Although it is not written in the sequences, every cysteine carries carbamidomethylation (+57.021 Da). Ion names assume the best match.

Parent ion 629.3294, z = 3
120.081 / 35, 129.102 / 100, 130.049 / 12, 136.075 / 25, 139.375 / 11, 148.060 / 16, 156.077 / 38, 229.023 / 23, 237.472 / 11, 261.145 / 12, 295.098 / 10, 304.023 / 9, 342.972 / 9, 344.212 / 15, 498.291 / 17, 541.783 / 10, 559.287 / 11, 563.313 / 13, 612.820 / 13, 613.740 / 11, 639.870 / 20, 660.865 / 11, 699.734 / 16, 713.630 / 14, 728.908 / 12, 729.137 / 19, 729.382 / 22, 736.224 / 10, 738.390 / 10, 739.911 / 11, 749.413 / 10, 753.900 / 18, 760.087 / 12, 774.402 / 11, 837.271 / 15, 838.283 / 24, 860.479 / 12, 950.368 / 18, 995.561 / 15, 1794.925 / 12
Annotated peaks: 148.060 y1+; 261.145 y2+; 995.561 b8+; 498.291 b8++; 639.870 b11++; 130.049 y1-H2O+; 739.911 b13-H2O++
Best candidate: KLKDHM(ox)LIPVSMSELE (confidence 90%)
Elemental formula: C82H140N20O26S2 | Monoisotopic mass: 1884.9689 Da | Error: -1.3 ppm | Explained intensity: 15% | Bond coverage: 4 of 15 | Species: Homo sapiens | Precursor neutral mass: 1884.966 Da | Residues the ladder does not order: K1-I8, P9-S11, M12-E14

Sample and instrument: The sample analysed here came from Homo sapiens. Recorded for this sample: material: frontal cortex; clinical group: Alzheimer's disease. Proteolytic enzyme: Lys-N. Fragment spectra were generated by HCD and measured on Orbitrap Eclipse.